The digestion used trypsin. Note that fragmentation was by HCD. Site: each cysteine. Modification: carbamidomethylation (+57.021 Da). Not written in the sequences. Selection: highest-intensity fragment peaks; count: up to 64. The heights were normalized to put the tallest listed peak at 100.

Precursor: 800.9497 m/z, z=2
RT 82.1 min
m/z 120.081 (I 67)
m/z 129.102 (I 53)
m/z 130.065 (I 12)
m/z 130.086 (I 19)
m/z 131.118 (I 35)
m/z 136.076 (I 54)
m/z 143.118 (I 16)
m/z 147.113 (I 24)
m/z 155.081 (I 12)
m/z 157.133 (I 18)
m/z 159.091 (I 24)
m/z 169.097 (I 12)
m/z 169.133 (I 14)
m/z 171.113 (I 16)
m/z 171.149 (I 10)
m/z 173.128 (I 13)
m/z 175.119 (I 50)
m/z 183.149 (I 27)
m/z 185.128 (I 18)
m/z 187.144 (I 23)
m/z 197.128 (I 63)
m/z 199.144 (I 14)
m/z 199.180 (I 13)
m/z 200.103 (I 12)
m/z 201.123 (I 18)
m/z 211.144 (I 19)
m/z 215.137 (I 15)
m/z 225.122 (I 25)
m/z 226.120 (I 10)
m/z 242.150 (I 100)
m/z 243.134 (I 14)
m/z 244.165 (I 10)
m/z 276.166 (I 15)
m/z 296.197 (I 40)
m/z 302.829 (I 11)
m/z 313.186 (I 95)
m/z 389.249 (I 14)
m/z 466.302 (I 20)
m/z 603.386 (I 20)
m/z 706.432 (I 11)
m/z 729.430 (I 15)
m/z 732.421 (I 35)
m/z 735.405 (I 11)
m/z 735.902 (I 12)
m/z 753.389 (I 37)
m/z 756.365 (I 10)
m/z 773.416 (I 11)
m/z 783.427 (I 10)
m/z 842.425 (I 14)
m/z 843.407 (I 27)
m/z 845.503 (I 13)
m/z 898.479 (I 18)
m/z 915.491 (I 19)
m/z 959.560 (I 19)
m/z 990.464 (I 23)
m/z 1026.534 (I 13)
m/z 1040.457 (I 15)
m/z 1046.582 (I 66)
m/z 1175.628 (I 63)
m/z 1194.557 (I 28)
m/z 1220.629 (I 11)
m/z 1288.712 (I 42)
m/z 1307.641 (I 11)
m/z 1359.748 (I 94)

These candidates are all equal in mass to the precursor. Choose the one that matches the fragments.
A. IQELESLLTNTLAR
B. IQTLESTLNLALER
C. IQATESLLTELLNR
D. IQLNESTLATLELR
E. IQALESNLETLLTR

E, IQALESNLETLLTR.

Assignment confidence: 99%
Annotation: 157.13 int AL-28 | 175.12 y1 | 185.13 int AL | 187.14 int TL-28 | 197.13 int TL-18 | 200.10 int QA | 215.14 int TL | 225.12 b2-17 | 242.15 b2 | 243.13 int LE | 276.17 y2 | 313.19 b3 | 389.25 y3 | 603.39 y5 | 732.42 y6 | 735.41 y13-18^2+ | 735.90 y13-18^2+ isotope | 845.50 y7 | 959.56 y8 | 1046.58 y9 | 1175.63 y10 | 1288.71 y11 | 1359.75 y12